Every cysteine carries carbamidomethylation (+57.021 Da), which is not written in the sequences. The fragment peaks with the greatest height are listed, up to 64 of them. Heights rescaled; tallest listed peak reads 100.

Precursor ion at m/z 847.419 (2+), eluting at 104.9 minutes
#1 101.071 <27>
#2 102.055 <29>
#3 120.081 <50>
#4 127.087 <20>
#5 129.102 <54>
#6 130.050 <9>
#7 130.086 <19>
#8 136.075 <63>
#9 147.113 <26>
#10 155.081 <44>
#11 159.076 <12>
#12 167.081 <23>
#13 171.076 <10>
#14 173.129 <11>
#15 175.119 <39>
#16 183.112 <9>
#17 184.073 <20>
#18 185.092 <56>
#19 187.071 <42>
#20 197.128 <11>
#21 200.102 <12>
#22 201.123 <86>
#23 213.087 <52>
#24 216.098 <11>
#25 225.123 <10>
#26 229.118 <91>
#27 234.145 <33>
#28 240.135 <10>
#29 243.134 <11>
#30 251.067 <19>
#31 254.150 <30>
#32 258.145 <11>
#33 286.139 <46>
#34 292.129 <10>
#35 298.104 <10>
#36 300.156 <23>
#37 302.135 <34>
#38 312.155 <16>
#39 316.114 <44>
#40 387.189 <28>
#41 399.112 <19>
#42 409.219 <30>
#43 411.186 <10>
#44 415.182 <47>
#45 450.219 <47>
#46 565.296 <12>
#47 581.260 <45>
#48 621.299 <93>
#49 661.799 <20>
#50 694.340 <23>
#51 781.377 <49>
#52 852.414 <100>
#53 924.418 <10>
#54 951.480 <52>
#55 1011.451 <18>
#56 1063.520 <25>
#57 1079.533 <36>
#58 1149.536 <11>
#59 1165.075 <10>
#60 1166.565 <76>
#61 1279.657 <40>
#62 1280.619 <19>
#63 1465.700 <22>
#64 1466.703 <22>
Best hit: VEGELSQVASLMSESK
Estimated probability: 0.99
Modifications: none; Order taken from the database: V1-E2, S13-E14
Matched peaks: 101.071 (Q immonium), 102.055 (E immonium), 129.102 (y1-H2O), 130.086 (y1-NH3), 147.113 (y1), 159.076 (internal-AS), 187.071 (internal-EG), 201.123 (a2), 216.098 (internal-SQ), 225.123 (internal-EL-H2O), 229.118 (b2), 234.145 (y2), 243.134 (internal-EL), 258.145 (a3), 286.139 (b3), 298.104 (internal-EGE-H2O), 300.156 (internal-GEL), 316.114 (internal-EGE), 387.189 (a4), 415.182 (b4), 450.219 (y4), 581.260 (y5), 694.340 (y6), 781.377 (y7), 852.414 (y8), 951.480 (y9), 1079.533 (y10), 1149.536 (y11-NH3), 1166.565 (y11), 1279.657 (y12), 1465.700 (y14), 1466.703 (y14 isotope)

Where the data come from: Species of origin: Chlorella vulgaris. The sample: material: whole cells; treatment: spark discharge; extract: pellet; time: directly processed. Enzyme used for proteolysis: trypsin. Spectra from Q Exactive, fragmentation method HCD.